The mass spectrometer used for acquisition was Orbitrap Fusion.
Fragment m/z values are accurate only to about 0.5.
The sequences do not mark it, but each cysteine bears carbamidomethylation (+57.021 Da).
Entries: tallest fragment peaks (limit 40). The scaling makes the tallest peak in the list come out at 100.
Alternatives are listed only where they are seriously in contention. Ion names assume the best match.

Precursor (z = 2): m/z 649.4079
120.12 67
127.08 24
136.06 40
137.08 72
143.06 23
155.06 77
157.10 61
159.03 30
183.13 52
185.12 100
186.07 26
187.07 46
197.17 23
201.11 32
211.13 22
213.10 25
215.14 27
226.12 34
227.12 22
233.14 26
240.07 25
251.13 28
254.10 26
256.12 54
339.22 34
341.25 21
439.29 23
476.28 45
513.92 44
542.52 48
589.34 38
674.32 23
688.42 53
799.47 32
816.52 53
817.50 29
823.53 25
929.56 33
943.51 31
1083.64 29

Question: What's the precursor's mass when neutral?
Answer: Taking the proton mass 1.00728 off the m/z and then multiplying by 2 gives 1296.801 Da.

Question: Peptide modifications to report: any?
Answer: Yes, as follows: a heavy SILAC label on K12.

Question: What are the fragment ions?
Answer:
ion	m/z
y1 +K[+8.0142]	155.06
y2 +A	226.12
y3 +L	339.22
y4 +H	476.28
y5 +I	589.34
y6 +V	688.42
y7 +Q	816.52
y8 +I	929.56
y9++ +P	513.92
y10 +G	1083.64
y10++	542.52
b2 +LT	215.14
y1-H2O	137.08
b2-H2O	197.17
b3-H2O	254.10
a2	187.07
a4	341.25
y7 13C	817.50

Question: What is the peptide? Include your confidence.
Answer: LTGPIQVIHLAK[+8.0142] [99%]

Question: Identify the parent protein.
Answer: FYN-binding protein 1 (FYB1, O15117), residues 506 to 517.

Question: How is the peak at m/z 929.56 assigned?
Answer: mz=929.56; ion=y8; description=the last 8 residues (IQVIHLAK), charge 1+

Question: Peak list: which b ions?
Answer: b2.

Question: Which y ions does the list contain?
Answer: y1, y2, y3, y4, y5, y6, y7, y8, y9 and y10.